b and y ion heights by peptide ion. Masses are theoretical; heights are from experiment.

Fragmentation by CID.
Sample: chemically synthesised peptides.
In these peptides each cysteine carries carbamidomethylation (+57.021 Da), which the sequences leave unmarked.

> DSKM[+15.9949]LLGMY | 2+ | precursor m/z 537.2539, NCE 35
182.081 56 "y1"
203.066 2 "b2"
239.602 3 "b4 2+"
296.144 4 "b5 2+"
313.122 16 "y2"
331.161 3 "b3"
352.686 3 "b6 2+"
370.143 46 "y3"
381.197 3 "b7 2+"
436.224 5 "y7 2+"
446.717 54 "b8 2+"
478.197 5 "b4"
479.740 7 "y8 2+"
483.227 29 "y4"
591.281 27 "b5"
596.311 4 "y5"
704.365 98 "b6"
743.347 11 "y6"
761.386 22 "b7"
871.442 9 "y7"
892.427 100 "b8"

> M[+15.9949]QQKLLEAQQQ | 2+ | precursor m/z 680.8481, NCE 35
275.135 12 "y2"
276.101 6 "b2"
323.173 1 "b5 2+"
379.715 2 "b6 2+"
403.194 13 "y3"
404.160 5 "b3"
444.236 7 "b7 2+"
474.231 32 "y4"
479.272 2 "y8 2+"
479.755 4 "b8 2+"
532.255 8 "b4"
543.784 15 "b9 2+"
603.273 27 "y5"
607.330 28 "y10 2+"
607.814 100 "b10 2+"
645.339 28 "b5"
716.357 9 "y6"
758.423 40 "b6"
829.441 8 "y7"
887.466 68 "b7"
957.536 7 "y8"
958.503 36 "b8"
1085.595 10 "y9"
1086.561 38 "b9"
1213.654 10 "y10"
1214.620 19 "b10"

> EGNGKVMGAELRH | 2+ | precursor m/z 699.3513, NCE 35
312.178 8 "y2"
341.685 4 "y6 2+"
358.136 3 "b4"
425.262 33 "y3"
456.740 4 "y8 2+"
486.231 7 "b5"
487.224 4 "b10 2+"
520.787 4 "y9 2+"
543.766 4 "b11 2+"
549.298 35 "y10 2+"
554.305 17 "y4"
585.299 14 "b6"
606.319 8 "y11 2+"
621.817 71 "b12 2+"
625.342 11 "y5"
634.830 60 "y12 2+"
682.363 100 "y6"
716.340 7 "b7"
813.404 78 "y7"
844.398 4 "b9"
912.472 74 "y8"
973.441 12 "b10"
1040.567 6 "y9"
1086.525 4 "b11"
1097.588 4 "y10"
1242.626 21 "b12"

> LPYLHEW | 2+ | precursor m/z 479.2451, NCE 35
205.097 16 "y1"
211.144 5 "b2"
292.645 2 "y4 2+"
312.679 2 "b5 2+"
334.140 3 "y2"
374.207 10 "b3"
377.200 7 "b6 2+"
422.703 100 "y6 2+"
471.199 39 "y3"
584.283 4 "y4"
624.350 8 "b5"
747.346 21 "y5"
753.393 23 "b6"
844.399 16 "y6"

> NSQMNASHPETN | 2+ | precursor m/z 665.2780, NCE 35
202.082 1 "b2"
234.108 11 "y2"
330.141 20 "b3"
460.204 68 "y4"
461.181 38 "b4"
500.711 1 "y9 2+"
548.727 2 "b10 2+"
564.741 43 "y10 2+"
575.224 15 "b5"
597.263 29 "y5"
599.251 88 "b11 2+"
608.257 28 "y11 2+"
646.261 22 "b6"
684.295 52 "y6"
733.293 8 "b7"
755.332 33 "y7"
869.375 60 "y8"
870.352 100 "b8"
967.405 2 "b9"
1000.415 60 "y9"
1096.448 18 "b10"
1128.474 11 "y10"
1197.495 10 "b11"

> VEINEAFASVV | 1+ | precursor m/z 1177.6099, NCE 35
656.325 2 "b6"
803.393 10 "b7"
874.430 27 "b8"
949.499 12 "y9"
961.463 23 "b9"
1060.531 100 "b10"
1078.542 2 "y10"

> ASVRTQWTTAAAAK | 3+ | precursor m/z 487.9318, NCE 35
159.076 12 "b2"
216.134 1 "y5 2+"
218.150 1 "y2"
258.145 4 "b3"
266.658 10 "y6 2+"
289.187 4 "y3"
317.182 11 "y7 2+"
322.180 18 "b6 2+"
360.224 15 "y4"
410.222 30 "y8 2+"
414.246 8 "b4"
415.219 68 "b7 2+"
431.261 33 "y5"
465.743 69 "b8 2+"
474.251 4 "y9 2+"
515.294 3 "b5"
516.267 9 "b9 2+"
524.775 4 "y10 2+"
532.309 82 "y6"
551.786 4 "b10 2+"
587.304 5 "b11 2+"
602.825 26 "y11 2+"
622.823 4 "b12 2+"
633.357 63 "y7"
643.352 43 "b6"
652.359 100 "y12 2+"
658.341 77 "b13 2+"
695.875 18 "y13 2+"
819.436 25 "y8"
829.432 11 "b7"
930.479 3 "b8"

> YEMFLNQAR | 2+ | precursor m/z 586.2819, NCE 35
175.119 11 "y1"
246.156 11 "y2"
293.113 62 "b2"
301.174 12 "y5 2+"
374.215 12 "y3"
424.154 25 "b3"
440.229 28 "y7 2+"
488.258 54 "y4"
504.750 3 "y8 2+"
571.222 15 "b4"
601.342 51 "y5"
684.306 18 "b5"
748.410 60 "y6"
798.349 5 "b6"
879.451 100 "y7"
926.408 6 "b7"
997.445 6 "b8"
1008.493 2 "y8"

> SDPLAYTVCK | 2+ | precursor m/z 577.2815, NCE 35
203.066 1 "b2"
307.143 1 "y2"
406.212 2 "y3"
413.203 3 "b4"
476.252 100 "y8 2+"
484.240 11 "b5"
507.260 8 "y4"
647.304 6 "b6"
670.323 14 "y5"
741.360 10 "y6"
748.351 2 "b7"
847.420 1 "b8"
854.444 2 "y7"
951.497 6 "y8"
1007.450 2 "b9"

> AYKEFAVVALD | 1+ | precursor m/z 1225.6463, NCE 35
492.245 2 "b4"
639.314 4 "b5"
710.351 7 "b6"
734.408 1 "y7"
809.419 32 "b7"
863.451 4 "y8"
908.488 58 "b8"
979.525 52 "b9"
991.546 4 "y9"
1092.609 100 "b10"

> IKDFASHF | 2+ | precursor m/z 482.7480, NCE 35
166.086 24 "y1"
231.111 2 "y4 2+"
242.186 21 "b2"
252.644 5 "b4 2+"
303.145 6 "y2"
331.679 1 "b6 2+"
357.213 12 "b3"
390.177 12 "y3"
400.208 62 "b7 2+"
426.206 41 "y7 2+"
461.214 40 "y4"
504.282 6 "b4"
575.319 6 "b5"
608.283 20 "y5"
662.351 3 "b6"
723.310 100 "y6"
799.410 22 "b7"
851.405 4 "y7"

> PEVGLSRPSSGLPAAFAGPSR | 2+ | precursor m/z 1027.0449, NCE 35
326.171 1 "b3"
383.193 1 "b4"
416.225 3 "y4"
487.262 3 "y5"
496.277 2 "b5"
583.309 2 "b6"
634.331 3 "y6"
705.368 3 "y7"
735.894 1 "y15 2+"
739.410 10 "b7"
776.405 2 "y8"
779.410 2 "y16 2+"
783.917 3 "b16 2+"
819.436 1 "b17 2+"
836.462 2 "b8"
864.463 4 "y18 2+"
873.458 14 "y9"
896.473 4 "b19 2+"
913.997 100 "y19 2+"
923.495 2 "b9"
939.989 1 "b20 2+"
978.518 9 "y20 2+"
986.542 6 "y10"
1010.527 5 "b10"
1043.563 4 "y11"
1067.548 3 "b11"
1130.595 4 "y12"
1180.632 10 "b12"
1217.627 3 "y13"
1314.680 48 "y14"
1348.722 2 "b14"
1419.759 6 "b15"
1566.828 3 "b16"
1637.865 6 "b17"
1694.886 5 "b18"
1878.971 3 "b20"

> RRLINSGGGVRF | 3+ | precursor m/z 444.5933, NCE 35
166.086 33 "y1"
327.214 50 "b5 2+"
370.730 33 "b6 2+"
397.201 33 "y8 2+"
421.256 33 "y3"
426.294 83 "b3"
427.751 100 "b8 2+"
456.262 67 "b9 2+"
478.277 17 "y4"
505.796 100 "b10 2+"
535.299 50 "y5"
583.847 67 "b11 2+"
592.320 83 "y6"
679.352 33 "y7"

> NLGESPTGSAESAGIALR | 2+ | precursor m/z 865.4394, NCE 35
285.156 2 "b3"
288.203 2 "y2"
359.240 17 "y3"
414.198 9 "b4"
472.324 5 "y4"
501.230 13 "b5"
529.346 23 "y5"
566.801 1 "y12 2+"
598.283 2 "b6"
600.383 10 "y6"
615.328 18 "y13 2+"
658.844 19 "y14 2+"
687.415 20 "y7"
699.331 7 "b7"
723.365 3 "y15 2+"
751.876 37 "y16 2+"
756.352 1 "b8"
808.418 18 "y17 2+"
816.457 18 "y8"
843.384 8 "b9"
887.495 17 "y9"
914.421 3 "b10"
974.527 12 "y10"
1031.548 19 "y11"
1043.464 8 "b11"
1130.496 5 "b12"
1132.596 6 "y12"
1201.533 6 "b13"
1229.648 100 "y13"
1258.555 2 "b14"
1316.680 50 "y14"
1371.639 11 "b15"
1442.676 3 "b16"
1445.723 4 "y15"
1502.745 9 "y16"
1555.760 4 "b17"